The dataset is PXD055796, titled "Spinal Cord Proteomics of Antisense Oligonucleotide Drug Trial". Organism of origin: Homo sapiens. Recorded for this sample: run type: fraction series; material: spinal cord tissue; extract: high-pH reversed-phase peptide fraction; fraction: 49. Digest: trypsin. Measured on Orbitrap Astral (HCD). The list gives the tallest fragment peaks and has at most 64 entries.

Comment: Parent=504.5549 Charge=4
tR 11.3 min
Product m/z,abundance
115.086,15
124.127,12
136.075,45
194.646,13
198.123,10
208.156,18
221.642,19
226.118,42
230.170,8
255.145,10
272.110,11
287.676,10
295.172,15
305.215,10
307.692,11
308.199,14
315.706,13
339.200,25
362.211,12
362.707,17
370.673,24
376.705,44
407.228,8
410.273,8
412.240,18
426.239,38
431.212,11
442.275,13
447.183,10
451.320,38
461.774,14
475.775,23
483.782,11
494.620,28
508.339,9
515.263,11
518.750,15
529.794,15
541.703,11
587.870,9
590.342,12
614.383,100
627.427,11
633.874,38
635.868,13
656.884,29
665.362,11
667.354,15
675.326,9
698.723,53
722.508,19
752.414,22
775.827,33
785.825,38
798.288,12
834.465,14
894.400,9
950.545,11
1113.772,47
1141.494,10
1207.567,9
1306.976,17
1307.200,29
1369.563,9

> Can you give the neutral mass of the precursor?
It comes to 2014.190 Da, via (m/z − 1.00728) × 4.

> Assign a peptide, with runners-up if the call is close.
1) (tmtpro)-HFYVVIPQIYK(tmtpro) (prob. 99%)

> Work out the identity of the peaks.
136.075,imm. Y
221.642,b(1)²⁺
295.172,b(2)²⁺
305.215,tag ion
307.692,y(2)²⁺
339.200,IPQ internal
376.705,b(3)²⁺
426.239,b(4)²⁺
442.275,b(1)
451.320,y(1)
475.775,b(5)²⁺
614.383,y(2)
635.868,b(8)-H2O²⁺
752.414,b(3)
950.545,b(5)

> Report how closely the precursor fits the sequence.
The m/z should be 504.5548 in theory, so the error is +0.2 ppm.